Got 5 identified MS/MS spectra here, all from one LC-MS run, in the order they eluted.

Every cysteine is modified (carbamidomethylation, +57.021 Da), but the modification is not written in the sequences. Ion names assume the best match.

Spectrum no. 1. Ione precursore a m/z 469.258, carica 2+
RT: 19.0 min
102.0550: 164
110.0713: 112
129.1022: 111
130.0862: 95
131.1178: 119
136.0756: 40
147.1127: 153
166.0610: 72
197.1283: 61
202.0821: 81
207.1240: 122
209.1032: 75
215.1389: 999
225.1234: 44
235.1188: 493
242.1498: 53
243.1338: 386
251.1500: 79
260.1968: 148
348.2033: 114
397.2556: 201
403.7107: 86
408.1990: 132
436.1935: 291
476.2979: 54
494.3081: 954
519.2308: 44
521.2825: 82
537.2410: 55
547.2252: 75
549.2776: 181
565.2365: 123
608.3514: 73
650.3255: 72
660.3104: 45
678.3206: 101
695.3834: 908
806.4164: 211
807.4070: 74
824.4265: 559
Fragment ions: {"y1 +K": 147.11, "y2 +L": 260.20, "y3 +H": 397.26, "y4 +P": 494.31, "y5 +N": 608.35, "y6 +S": 695.38, "y7 +Q[Deamidated]": 824.43, "b2 +LQ[Deamidated]": 243.13, "b6": 678.32, "y1-H2O": 129.10, "y1-NH3": 130.09, "y4-H2O": 476.30, "y7-H2O": 806.42, "y7-NH3": 807.41, "y7-H2O^2+": 403.71, "b2-H2O": 225.12, "b6-H2O": 660.31, "a2": 215.14, "a6": 650.33, "int. SN": 202.08, "int. PH-CO": 207.12, "int. PH": 235.12, "int. HL": 251.15, "int. PHL": 348.20, "int. SNPH": 436.19, "imm(H)": 110.07}
Best candidate: LQ[Deamidated]SNPHLK, probability 0.99

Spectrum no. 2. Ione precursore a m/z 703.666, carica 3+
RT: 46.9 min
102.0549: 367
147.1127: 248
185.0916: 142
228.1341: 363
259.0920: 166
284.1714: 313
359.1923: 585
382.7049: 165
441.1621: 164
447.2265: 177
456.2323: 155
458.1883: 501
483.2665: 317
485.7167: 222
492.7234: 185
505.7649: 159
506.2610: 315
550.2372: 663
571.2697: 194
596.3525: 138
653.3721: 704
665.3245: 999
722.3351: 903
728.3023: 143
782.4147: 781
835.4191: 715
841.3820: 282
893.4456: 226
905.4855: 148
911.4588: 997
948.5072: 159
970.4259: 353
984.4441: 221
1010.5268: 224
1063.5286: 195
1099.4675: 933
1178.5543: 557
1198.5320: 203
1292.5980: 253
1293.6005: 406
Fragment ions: {"y1 +K": 147.11, "y2 +H": 284.17, "y4 +AQ": 483.27, "y5 +L": 596.35, "y6 +G": 653.37, "y7 +E": 782.41, "y8 +E": 911.46, "y8^2+": 456.23, "y9 +V": 1010.53, "y9^2+": 505.76, "y18^3+": 665.32, "b7": 728.30, "b8 +L": 841.38, "b9 +Q[Deamidated]": 970.43, "b9^2+": 485.72, "b10 +E": 1099.47, "b10^2+": 550.24, "b11 +V": 1198.53, "y7-H2O^2+": 382.70, "y8-H2O": 893.45, "y8-H2O^2+": 447.23, "a2": 185.09, "int. Q[Deamidated]E": 259.09, "imm(E)": 102.05}
Best candidate: DPGGHYTLQ[Deamidated]EVEEGLAQHK, probability 0.99

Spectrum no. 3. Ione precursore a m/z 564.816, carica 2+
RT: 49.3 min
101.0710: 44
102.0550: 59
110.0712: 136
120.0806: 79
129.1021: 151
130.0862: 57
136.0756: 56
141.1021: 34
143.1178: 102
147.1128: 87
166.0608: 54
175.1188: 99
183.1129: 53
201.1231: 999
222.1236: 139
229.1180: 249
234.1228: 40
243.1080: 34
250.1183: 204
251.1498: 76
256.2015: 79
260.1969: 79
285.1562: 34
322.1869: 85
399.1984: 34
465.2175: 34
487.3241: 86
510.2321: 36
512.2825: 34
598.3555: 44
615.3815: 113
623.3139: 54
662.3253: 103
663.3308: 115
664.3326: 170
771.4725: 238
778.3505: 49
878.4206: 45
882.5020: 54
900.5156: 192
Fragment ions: {"y1 +K": 147.11, "y2 +L": 260.20, "y4 +NL": 487.32, "y5 +Q": 615.38, "y7 +GV": 771.47, "y8 +Q[Deamidated]": 900.52, "b2 +DL": 229.12, "y1-H2O": 129.10, "y1-NH3": 130.09, "y5-NH3": 598.36, "a2": 201.12, "int. QN": 243.11, "int. GVQ": 285.16, "int. GVQN": 399.20, "imm(Q)": 101.07}
Best candidate: DLQ[Deamidated]GVQNLLK, probability 0.99

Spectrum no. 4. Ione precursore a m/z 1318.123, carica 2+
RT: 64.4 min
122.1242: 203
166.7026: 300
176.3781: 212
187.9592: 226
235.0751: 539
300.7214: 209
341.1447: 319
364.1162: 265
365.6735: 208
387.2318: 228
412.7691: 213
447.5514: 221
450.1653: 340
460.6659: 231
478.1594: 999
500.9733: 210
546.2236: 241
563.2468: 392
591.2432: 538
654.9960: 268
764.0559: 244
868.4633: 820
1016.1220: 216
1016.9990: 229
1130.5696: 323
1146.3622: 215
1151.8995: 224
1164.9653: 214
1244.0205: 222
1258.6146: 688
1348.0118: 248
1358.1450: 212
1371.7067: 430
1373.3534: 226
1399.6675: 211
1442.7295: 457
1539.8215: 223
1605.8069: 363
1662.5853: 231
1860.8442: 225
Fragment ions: {"y8": 868.46, "y10 +FD": 1130.57, "y12 +GA": 1258.61, "y13 +L": 1371.71, "y14 +A": 1442.73, "y15 +Y": 1605.81, "b2 +M[Oxidation]S": 235.08, "b3 +E": 364.12, "b4 +N": 478.16, "b5 +I": 591.24, "a4": 450.17, "a5": 563.25, "int. PNE": 341.14}
Best candidate: M[Oxidation]SENIPNEVYALGAFDGLHTVEGR, probability 0.90

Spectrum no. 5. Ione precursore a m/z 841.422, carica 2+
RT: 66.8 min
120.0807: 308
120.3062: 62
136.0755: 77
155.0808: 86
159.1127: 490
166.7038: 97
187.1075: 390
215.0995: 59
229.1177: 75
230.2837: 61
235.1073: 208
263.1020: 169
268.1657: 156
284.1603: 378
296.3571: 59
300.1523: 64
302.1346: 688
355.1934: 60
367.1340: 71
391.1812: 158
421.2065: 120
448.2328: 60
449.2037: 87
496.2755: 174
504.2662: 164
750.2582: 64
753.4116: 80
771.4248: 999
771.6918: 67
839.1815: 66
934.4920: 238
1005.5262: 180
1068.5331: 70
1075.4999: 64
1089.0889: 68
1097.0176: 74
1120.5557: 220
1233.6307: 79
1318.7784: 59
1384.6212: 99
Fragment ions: {"y3 +DQ[Deamidated]K": 391.18, "y4 +L": 504.27, "y7 +PGI": 771.42, "y8 +Y": 934.49, "y9 +A": 1005.53, "y10 +D": 1120.56, "y11 +L": 1233.63, "b2 +SV": 187.11, "b3 +D": 302.13, "b4 +F": 449.20, "y7-H2O": 753.41, "a2": 159.11, "a4": 421.21, "int. PG": 155.08, "int. LD": 229.12, "int. AY": 235.11, "int. DF": 263.10, "int. PGI": 268.17, "int. PGILD": 496.28, "imm(F)": 120.08, "imm(Y)": 136.08}
Best candidate: SVDFLDAYPGILDQ[Deamidated]K, probability 0.99

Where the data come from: The sample was taken from Homo sapiens. Digestion enzyme: trypsin. Fragmentation was carried out by HCD.